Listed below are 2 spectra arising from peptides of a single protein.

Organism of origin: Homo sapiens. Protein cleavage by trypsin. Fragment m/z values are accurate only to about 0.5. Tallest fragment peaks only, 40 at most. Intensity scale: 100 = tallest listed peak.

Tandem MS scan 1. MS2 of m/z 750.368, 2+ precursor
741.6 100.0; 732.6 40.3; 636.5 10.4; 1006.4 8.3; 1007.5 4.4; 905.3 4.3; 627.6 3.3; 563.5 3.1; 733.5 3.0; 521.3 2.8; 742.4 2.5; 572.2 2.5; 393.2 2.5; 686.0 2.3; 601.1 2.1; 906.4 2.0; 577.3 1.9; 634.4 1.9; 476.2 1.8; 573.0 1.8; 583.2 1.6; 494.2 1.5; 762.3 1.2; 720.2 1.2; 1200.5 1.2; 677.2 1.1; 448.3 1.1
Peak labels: {"y3": 393.2, "b5-H2O": 476.2, "b5": 494.2, "y4": 521.3, "y9²⁺": 572.2, "b6-H2O": 577.3, "y10²⁺": 601.1, "y11²⁺": 636.5, "y12²⁺": 686.0, "prec-H2O²⁺": 741.6, "y7": 905.3, "y7 13C": 906.4, "y8": 1006.4, "y8 13C": 1007.5}
Candidate peptides:
1. EVAGHTE[+14.0157]QLQMSR: 90%

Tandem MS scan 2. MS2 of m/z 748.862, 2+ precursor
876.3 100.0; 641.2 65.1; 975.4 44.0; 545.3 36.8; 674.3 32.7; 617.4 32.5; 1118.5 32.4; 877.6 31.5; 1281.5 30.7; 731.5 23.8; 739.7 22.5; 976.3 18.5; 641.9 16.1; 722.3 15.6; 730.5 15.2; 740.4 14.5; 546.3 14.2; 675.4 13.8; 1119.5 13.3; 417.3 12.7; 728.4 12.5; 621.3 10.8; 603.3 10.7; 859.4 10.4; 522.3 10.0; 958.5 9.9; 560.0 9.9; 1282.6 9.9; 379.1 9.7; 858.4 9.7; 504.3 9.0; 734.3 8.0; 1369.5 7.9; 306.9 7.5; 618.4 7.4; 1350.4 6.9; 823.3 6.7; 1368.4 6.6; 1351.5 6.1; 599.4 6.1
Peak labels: {"b3": 379.1, "y3": 417.3, "b4-H2O": 504.3, "b4": 522.3, "y4": 545.3, "y4 13C": 546.3, "y9²⁺": 560.0, "b5-H2O": 603.3, "b5": 621.3, "y10²⁺": 641.2, "y5": 674.3, "y5 13C": 675.4, "y6-NH3": 728.4, "b6-H2O": 734.3, "prec-H2O²⁺": 739.7, "b7": 823.3, "y7-H2O": 858.4, "y7-NH3": 859.4, "y7": 876.3, "y8-NH3": 958.5, "y8": 975.4, "y8 13C": 976.3, "y9": 1118.5, "y9 13C": 1119.5, "y10": 1281.5, "y10 13C": 1282.6, "b11": 1350.4, "b11 13C": 1351.5}
Candidate peptides:
1. SQYE[+14.0157]VMAEQNRK: 90%

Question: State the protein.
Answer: Keratin, type I cytoskeletal 19 (KRT19, P08727).

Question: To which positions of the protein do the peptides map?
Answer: SQYEVMAEQNRK (254-265), EVAGHTEQLQMSR (281-293).

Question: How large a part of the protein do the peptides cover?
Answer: 25 of 400 amino acid residues (6%).